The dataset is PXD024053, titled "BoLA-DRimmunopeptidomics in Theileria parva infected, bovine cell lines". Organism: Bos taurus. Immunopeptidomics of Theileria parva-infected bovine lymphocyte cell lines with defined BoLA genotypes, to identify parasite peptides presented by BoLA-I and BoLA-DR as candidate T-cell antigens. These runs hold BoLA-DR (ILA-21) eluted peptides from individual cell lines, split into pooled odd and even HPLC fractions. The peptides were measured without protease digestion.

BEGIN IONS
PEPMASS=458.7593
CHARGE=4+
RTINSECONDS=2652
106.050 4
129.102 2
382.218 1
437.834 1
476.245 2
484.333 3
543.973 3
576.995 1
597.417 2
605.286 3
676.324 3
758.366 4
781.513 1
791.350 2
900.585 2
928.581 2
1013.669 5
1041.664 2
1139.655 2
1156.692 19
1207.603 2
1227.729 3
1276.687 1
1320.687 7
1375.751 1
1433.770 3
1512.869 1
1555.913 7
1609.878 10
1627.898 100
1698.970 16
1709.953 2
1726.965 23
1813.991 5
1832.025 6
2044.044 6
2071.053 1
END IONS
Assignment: RKNILRFLDAERDVS [99%]
PTMs: none
Molecular formula: C79H134N26O24
Calculated mass: 1831.0064 Da
Precursor mass error: +0.9 ppm
Intensity explained: 82%
Cleavages seen: 12 of 14
Protein: CMP-N-acetylneuraminate-poly-alpha-2,8-sialyltransferase (ST8SIA4, Q6ZXC9)
Residues: 82-96
Taxon: Bos taurus
Order not fixed by the main ion series: R1-N3
Assignments: 106.050 is y1+, 382.218 is b3-NH3+, 476.245 is y4+, 605.286 is y5+, 676.324 is y6+, 781.513 is b6+, 791.350 is y7+, 900.585 is a7+, 928.581 is b7+, 1013.669 is a8+, 1041.664 is b8+, 1139.655 is b9-NH3+, 1156.692 is b9+, 1207.603 is y10+, 1227.729 is b10+, 1320.687 is y11+, 1433.770 is y12+, 1512.869 is b12+, 1609.878 is b13-H2O+, 1627.898 is b13+, 1698.970 is a14+, 1709.953 is b14-NH3+, 1726.965 is b14+